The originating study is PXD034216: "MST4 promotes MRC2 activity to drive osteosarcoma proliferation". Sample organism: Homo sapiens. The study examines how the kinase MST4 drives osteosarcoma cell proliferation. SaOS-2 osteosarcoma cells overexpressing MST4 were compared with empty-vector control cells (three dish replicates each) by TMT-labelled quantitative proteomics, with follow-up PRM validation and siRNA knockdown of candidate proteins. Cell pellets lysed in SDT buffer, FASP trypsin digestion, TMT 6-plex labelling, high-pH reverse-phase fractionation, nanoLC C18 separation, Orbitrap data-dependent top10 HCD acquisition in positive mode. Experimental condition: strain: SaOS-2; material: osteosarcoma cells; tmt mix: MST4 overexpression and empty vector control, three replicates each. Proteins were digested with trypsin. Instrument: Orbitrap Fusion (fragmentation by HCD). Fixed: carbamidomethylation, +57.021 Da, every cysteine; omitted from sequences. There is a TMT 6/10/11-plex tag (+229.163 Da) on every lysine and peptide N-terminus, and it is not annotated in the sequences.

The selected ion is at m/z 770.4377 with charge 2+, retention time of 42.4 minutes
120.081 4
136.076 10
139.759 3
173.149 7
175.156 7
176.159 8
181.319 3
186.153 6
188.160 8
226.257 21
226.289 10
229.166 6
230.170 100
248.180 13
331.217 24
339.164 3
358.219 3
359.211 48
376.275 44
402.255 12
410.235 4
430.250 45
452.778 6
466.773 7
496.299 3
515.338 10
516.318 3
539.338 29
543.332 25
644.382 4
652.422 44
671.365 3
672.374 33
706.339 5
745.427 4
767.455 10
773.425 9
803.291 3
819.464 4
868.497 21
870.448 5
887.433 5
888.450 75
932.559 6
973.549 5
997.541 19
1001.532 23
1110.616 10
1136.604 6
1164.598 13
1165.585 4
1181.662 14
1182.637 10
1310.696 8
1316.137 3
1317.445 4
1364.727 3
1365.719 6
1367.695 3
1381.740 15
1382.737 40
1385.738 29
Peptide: EALETDLYK
Certainty: almost certain
Modified residues: only the fixed ones
Molecular formula: C64[13C]8H116N12[15N]2O22
Monoisotopic mass: 1538.8598 Da
Precursor mass error: +0.7 ppm
Cleavages seen: 8 of 8
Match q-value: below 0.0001
Organism: Homo sapiens
Precursor neutral mass: 1538.861 Da
Assignments: immonium Y at 136.076 | tag ion at 230.170 | a1 at 331.217 | b1 at 359.211 | y1 at 376.275 | a2 at 402.255 | b2 at 430.250 | a3 at 515.338 | y2 at 539.338 | b3 at 543.332 | a4 at 644.382 | y3 at 652.422 | b4 at 672.374 | a5 at 745.427 | y4 at 767.455 | b5 at 773.425 | y5 at 868.497 | b6-H2O at 870.448 | b6 at 888.450 | y6 at 997.541 | b7 at 1001.532 | y7 at 1110.616 | a8 at 1136.604 | b8 at 1164.598 | y8 at 1181.662